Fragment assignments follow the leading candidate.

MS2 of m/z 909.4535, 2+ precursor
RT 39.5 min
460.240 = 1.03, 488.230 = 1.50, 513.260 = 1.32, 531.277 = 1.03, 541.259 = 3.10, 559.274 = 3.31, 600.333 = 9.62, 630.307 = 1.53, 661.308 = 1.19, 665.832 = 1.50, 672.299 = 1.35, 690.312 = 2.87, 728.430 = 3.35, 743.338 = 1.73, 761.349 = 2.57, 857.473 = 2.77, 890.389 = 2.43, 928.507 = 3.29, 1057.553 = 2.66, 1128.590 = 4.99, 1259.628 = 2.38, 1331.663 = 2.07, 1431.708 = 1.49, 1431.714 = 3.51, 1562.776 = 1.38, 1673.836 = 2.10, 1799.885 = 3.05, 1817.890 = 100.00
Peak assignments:
600.33  y6
728.43  y7 +K
857.47  y8 +E
928.51  y9 +A
1057.55  y10 +E
1128.59  y11 +A
1259.63  y12 +M
665.83  y13^2+ +A
1431.71  y14 +T
1673.84  y16 +LE
488.23  b5
559.27  b6 +A
690.31  b7 +M
761.35  b8 +A
890.39  b9 +E
541.26  b6-H2O
672.30  b7-H2O
743.34  b8-H2O
460.24  a5
531.28  a6
1817.89  p
Candidates, best first:
1. GSLETAMAEAEKPEGAVK (prob. 99%)
Formula: C76H128N20O29S; Calculated mass: 1816.8877 Da; Bond coverage: 10 of 17; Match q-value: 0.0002; Peptide ends: one end was not made by the enzyme; Residues whose order the peaks leave open: G1-S2, L3-E4, P13-K18

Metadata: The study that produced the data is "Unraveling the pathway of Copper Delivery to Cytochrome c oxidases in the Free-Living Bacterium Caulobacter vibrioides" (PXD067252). Species of origin: Caulobacter vibrioides NA1000. Recorded for this sample: strain: NA1000; material: whole cells. The digestion used trypsin. MS used: timsTOF Pro.